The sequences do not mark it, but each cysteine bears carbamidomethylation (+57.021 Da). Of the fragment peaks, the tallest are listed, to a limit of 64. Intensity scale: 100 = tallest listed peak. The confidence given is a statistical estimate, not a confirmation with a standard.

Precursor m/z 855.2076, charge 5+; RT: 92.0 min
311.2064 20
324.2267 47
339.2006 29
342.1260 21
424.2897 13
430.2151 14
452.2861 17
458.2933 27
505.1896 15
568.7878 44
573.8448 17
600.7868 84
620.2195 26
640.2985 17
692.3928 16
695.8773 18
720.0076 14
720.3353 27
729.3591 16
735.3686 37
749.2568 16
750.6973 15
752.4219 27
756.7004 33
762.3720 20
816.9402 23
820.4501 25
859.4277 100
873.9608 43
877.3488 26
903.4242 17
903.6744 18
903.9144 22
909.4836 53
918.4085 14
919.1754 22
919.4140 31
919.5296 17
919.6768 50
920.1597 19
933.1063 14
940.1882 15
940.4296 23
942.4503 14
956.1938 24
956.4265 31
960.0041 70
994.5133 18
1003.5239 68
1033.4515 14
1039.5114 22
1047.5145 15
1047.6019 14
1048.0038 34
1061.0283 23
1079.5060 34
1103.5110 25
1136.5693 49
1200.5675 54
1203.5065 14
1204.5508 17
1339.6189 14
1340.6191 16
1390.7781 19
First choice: GAPIIFPDEYDEKPNDANKPLIM(ox)DDEKPPM(ox)PPPEYTR
Chance of being right: 90%
PTMs: oxidation on M23 and oxidation on M30
Calculated mass: 4271.0079 Da
Precursor mass error: -1.5 ppm
Bonds covered: 9 of 36
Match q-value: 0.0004
Order taken from the database: G1-I4, F6-K13, P14-K19, P20-D25, E26-K27, P29-M30, P32-R37
Labelled peaks: 762.3720 [y(6)], 859.4277 [y(7)], 430.2151 [y(7)++], 1103.5110 [y(9)], 1200.5675 [y(10)], 600.7868 [y(10)++], 729.3591 [y(12)++], 1079.5060 [y(18)++], 720.0076 [y(18)+++], 933.1063 [y(24)+++], 339.2006 [b(4)], 452.2861 [b(5)], 1039.5114 [y(9)-CH4SO], 1136.5693 [y(10)-CH4SO], 568.7878 [y(10)-CH4SO++], 1047.5145 [y(18)-CH4SO++], 311.2064 [a(4)], 424.2897 [a(5)], 324.2267 [internal-PII], 342.1260 [internal-PDE], 505.1896 [internal-PDEY], 620.2195 [internal-PDEYD], 640.2985 [internal-PNDANK], 749.2568 [internal-PDEYDE], 720.3353 [y(18)+++ 13C]

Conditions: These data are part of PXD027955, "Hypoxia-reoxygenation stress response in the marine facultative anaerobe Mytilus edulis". Derived from Mytilus edulis. Sample details: material: digestive gland mitochondria; extract: phosphoprotein enrichment; treatment: hypoxia-reoxygenation (10 min anoxia, 15 min reoxygenation). Digest: trypsin. Measurements were performed with Q Exactive as the instrument.